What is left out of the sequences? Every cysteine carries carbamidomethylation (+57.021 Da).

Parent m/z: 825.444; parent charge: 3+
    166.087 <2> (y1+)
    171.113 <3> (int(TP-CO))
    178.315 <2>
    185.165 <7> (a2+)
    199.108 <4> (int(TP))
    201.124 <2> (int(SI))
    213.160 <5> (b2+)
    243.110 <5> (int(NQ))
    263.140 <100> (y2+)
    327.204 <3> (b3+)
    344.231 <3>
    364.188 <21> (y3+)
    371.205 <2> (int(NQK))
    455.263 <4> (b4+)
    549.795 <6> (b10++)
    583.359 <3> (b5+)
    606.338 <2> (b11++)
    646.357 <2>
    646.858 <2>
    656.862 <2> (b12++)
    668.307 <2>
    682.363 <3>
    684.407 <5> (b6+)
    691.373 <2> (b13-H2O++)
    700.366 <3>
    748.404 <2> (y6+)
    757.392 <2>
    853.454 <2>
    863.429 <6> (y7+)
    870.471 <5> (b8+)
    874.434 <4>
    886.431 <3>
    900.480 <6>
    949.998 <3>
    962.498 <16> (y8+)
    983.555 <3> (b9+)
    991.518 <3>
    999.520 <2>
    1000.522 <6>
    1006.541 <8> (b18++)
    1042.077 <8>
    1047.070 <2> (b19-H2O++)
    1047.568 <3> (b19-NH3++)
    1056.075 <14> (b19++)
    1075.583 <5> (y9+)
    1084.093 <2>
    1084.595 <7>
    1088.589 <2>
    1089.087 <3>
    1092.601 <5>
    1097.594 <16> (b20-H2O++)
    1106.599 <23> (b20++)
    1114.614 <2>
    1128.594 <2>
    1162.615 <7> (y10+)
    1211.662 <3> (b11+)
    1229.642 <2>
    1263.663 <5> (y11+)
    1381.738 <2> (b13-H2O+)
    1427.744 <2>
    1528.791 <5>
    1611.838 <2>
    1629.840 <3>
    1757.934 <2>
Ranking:
* VINQKTGEIN[Deamidated]ITSIVDREVTPF [95%]
PTMs: deamidation on N10
Elemental formula: C109H180N28O37
Matched intensity: 76%
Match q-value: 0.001
Residues the ladder does not order: V1-I2, G7-E8, R17-E18

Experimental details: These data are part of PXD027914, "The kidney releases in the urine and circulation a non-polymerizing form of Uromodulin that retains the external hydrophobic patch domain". The sample comes from Homo sapiens. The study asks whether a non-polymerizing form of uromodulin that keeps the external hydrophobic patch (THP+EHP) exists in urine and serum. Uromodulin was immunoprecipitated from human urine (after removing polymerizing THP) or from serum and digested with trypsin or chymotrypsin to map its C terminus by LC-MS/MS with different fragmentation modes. Sample details: method: Orbitrap Fusion Lumos, chymotrypsin digest, EThcD. The peptides result from digestion with chymotrypsin. Ions fragmented via HCD.